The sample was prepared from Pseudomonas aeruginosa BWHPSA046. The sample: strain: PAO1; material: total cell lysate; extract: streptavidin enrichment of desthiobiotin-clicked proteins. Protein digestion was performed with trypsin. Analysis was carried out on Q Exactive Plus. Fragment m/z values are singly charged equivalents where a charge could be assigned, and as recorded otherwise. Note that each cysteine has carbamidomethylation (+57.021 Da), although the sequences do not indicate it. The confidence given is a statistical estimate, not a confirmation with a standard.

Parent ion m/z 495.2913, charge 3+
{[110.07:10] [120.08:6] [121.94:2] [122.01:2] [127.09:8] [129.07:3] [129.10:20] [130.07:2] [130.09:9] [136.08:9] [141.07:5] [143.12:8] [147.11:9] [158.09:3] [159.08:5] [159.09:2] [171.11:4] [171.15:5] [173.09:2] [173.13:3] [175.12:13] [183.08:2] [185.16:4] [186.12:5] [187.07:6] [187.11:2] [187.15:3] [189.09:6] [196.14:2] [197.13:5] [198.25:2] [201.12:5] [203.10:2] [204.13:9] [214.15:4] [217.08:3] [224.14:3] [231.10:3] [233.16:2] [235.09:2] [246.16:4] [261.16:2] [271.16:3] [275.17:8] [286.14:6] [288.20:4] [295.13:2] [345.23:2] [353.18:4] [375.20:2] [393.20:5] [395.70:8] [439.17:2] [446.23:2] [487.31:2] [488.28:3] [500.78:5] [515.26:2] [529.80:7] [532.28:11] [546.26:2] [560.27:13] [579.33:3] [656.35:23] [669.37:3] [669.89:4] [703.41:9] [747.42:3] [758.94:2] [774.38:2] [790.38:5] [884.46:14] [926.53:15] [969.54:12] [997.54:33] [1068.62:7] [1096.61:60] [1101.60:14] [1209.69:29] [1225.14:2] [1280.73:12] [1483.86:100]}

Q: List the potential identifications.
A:
1. IRRDDEVIVIAGK | very high

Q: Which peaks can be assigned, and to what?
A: 127.09 (b(2)-NH3(2+)), 129.10 (y(1)-H2O), 130.09 (y(1)-NH3), 147.11 (y(1)), 186.12 (y(2)-H2O), 187.11 (y(2)-NH3), 204.13 (y(2)), 271.16 (b(4)(2+)), 275.17 (y(3)), 393.20 (b(6)(2+)), 656.35 (b(5)), 884.46 (b(7)), 969.54 (a(8)), 997.54 (b(8)), 1068.62 (a(9)), 1096.61 (b(9)), 1209.69 (b(10)), 1280.73 (b(11)), 1483.86 (precursor)